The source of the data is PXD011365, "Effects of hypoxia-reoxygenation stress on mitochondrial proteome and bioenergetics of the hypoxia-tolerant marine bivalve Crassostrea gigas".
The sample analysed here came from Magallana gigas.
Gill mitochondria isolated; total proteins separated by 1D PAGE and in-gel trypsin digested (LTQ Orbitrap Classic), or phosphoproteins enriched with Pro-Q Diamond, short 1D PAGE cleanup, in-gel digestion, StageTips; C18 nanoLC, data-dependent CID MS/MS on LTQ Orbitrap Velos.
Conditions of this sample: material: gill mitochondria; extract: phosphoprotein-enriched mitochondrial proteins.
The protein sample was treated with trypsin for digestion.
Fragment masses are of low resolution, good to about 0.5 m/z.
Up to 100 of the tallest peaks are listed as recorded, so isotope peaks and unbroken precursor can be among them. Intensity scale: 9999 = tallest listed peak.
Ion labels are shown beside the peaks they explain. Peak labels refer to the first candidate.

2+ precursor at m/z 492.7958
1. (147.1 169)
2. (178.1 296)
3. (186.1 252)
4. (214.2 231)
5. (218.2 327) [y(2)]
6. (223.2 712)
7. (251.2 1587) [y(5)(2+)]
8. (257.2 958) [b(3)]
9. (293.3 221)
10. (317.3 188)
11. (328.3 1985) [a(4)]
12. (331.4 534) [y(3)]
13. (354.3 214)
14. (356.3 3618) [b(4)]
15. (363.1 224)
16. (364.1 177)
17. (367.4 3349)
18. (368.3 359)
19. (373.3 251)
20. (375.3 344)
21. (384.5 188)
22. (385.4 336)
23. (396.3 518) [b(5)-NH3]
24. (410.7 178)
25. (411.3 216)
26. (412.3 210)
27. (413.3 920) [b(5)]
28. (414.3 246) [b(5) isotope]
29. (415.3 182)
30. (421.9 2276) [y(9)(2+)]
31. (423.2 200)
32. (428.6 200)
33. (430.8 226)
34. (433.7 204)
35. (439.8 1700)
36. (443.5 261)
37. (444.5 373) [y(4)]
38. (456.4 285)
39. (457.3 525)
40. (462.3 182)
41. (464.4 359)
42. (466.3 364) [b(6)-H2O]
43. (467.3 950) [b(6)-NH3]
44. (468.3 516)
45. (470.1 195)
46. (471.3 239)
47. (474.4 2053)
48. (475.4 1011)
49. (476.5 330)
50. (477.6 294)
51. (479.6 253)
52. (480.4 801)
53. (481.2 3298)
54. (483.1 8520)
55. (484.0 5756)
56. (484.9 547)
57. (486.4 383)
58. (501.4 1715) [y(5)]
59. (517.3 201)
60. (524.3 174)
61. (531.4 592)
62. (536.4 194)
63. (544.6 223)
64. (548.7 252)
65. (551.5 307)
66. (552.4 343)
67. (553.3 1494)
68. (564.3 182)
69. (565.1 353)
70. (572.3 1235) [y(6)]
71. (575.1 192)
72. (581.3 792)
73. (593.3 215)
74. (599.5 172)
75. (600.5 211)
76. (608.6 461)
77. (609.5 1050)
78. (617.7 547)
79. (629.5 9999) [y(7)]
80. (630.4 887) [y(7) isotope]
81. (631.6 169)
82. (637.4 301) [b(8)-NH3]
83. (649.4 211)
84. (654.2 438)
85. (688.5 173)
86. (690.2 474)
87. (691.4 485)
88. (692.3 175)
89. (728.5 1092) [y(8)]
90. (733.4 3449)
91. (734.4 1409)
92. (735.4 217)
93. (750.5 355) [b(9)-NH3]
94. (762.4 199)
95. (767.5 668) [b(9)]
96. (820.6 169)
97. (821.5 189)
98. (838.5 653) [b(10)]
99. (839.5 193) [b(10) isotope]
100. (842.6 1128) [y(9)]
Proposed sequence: AANVGAGLIAK (confidence 99%)
Calculated mass: 983.5764 Da | Intensity explained: 39% | Bond coverage: 9 of 10 | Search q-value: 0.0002 | Order not shown by the fragments: none